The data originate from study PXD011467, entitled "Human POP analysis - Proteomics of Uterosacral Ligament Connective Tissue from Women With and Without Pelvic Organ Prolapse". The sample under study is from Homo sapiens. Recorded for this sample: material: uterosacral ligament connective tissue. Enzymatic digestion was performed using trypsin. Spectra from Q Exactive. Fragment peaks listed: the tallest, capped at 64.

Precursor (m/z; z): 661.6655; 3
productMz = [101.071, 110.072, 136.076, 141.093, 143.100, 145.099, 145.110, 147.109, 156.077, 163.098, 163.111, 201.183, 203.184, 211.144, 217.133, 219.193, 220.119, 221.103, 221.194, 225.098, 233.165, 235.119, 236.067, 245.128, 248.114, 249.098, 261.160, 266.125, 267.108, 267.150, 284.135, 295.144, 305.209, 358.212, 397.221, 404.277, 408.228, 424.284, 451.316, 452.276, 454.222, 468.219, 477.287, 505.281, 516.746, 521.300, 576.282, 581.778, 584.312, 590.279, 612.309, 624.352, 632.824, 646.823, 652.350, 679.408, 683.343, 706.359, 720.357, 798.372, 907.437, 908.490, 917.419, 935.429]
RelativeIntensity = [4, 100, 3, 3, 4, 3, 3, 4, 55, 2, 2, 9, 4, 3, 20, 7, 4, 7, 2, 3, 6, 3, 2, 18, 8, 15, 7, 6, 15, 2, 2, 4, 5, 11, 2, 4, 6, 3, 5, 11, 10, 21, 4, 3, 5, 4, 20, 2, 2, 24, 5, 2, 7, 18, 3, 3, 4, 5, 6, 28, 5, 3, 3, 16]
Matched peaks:
ion	m/z
y(1)	156.077
y(2)	284.135
y(3)	397.221
b(1)	452.276
b(2)	612.309
b(3)	683.343
b(4)	798.372
b(5)	935.429
b(5)++	468.219
b(6)++	516.746
b(7)++	590.279
b(8)++	646.823
b(9)++	720.357
y(2)-H2O	266.125
y(2)-NH3	267.108
b(5)-H2O	917.419
a(1)	424.284
a(2)	584.312
a(5)	907.437
int. PF-CO	217.133
int. FL-CO	233.165
int. HP	235.119
int. PF	245.128
int. FL	261.160
int. FF-CO	267.150
int. FF	295.144
int. PFL	358.212
int. FLF	408.228
int. PFLF	505.281
int. PFLFF	652.350
Imm-Q	101.071
Imm-H	110.072
intact tag	305.209
Match: (+304.21)-FC(+57.02)ADHPFLFFIQH
Estimated probability: 0.99
Alternative assignments: nothing close
Calculated monoisotopic mass: 1981.9816 Da | Mass error: -3.5 ppm | Intensity explained: 73% | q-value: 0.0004 | Taxon: Homo sapiens | Neutral mass: 1981.975 Da